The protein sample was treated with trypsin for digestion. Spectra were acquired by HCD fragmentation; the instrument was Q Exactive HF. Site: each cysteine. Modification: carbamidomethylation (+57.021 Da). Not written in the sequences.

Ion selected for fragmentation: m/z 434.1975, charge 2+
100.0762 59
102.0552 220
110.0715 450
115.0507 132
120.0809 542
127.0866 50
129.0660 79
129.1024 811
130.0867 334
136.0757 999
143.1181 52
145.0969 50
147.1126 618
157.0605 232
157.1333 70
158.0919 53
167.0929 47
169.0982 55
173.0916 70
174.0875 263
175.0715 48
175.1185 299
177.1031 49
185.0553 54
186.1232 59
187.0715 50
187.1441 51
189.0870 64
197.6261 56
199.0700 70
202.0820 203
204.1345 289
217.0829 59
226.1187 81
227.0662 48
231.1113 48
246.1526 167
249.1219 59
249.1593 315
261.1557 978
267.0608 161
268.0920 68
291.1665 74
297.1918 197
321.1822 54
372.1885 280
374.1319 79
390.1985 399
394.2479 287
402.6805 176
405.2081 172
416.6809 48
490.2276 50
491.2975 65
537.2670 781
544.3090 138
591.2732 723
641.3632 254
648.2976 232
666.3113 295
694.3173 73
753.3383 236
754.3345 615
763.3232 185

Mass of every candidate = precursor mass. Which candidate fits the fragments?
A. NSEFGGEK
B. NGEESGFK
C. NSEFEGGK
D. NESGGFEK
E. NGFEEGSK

Result: C, NSEFEGGK. b and y ions matched in the spectrum: 6 for A, 2 for B, 8 for C, 3 for D and 3 for E.

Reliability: near certain, 99%
Matched peaks: 147.1126 is y1 | 204.1345 is y2 | 261.1557 is y3 | 390.1985 is y4 | 537.2670 is y5 | 666.3113 is y6 | 753.3383 is y7 | 202.0820 is b2 | 129.1024 is y1-H2O | 130.0867 is y1-NH3 | 186.1232 is y2-H2O | 372.1885 is y4-H2O | 648.2976 is y6-H2O | 185.0553 is b2-NH3 | 174.0875 is a2 | 102.0552 is immonium E | 120.0809 is immonium F